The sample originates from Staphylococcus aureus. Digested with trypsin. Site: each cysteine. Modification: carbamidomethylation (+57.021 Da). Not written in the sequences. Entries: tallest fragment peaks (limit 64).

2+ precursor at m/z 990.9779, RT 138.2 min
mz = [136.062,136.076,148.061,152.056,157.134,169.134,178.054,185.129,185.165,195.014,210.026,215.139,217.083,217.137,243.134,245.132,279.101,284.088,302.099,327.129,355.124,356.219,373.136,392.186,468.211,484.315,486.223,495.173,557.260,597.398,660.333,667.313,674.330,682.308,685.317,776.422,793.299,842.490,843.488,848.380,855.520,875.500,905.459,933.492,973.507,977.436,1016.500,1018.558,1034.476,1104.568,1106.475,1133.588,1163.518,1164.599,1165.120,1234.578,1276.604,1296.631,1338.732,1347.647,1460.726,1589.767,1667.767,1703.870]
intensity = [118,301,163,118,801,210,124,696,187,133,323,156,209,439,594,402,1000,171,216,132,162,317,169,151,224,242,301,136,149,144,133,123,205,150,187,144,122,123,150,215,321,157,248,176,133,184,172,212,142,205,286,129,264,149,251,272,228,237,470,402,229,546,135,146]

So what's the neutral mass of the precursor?
The m/z less the proton mass (1.00728), all multiplied by 2, is 1979.941 Da.

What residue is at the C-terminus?
E, glutamate.

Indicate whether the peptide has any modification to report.
No, there is none to report.

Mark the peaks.
ion	m/z
Y immonium	136.076
y1	148.061
a2	157.134
b2	185.129
LE-CO internal	215.139
LM-CO internal	217.137
LE internal	243.134
LM internal	245.132
y2	279.101
EGD-H2O internal	284.088
EGD internal	302.099
ILE internal	356.219
EGDA internal	373.136
y3	392.186
b5-H2O	468.211
EKIL internal	484.315
b5	486.223
b6	557.260
b7-H2O	667.313
b12^2	674.330
b7	685.317
b8	848.380
y7	875.500
b9	977.436
b10	1106.475
y9	1133.588
b11	1234.578
y10	1296.631
b12	1347.647
b13	1460.726
b14	1589.767
y14	1667.767

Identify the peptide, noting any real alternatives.
ALEGDAQYEEKILELME - near certain, 99%

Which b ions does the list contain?
b2, b5, b6, b7, b8, b9, b10, b11, b12, b13 and b14.

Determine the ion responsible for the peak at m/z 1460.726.
That peak, m/z 1460.726, is b13: the first 13 residues (ALEGDAQYEEKIL), charge 1+.

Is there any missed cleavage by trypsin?
Cleavage was missed after K11, for a total of 1.

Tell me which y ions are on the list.
y1, y2, y3, y7, y9, y10 and y14.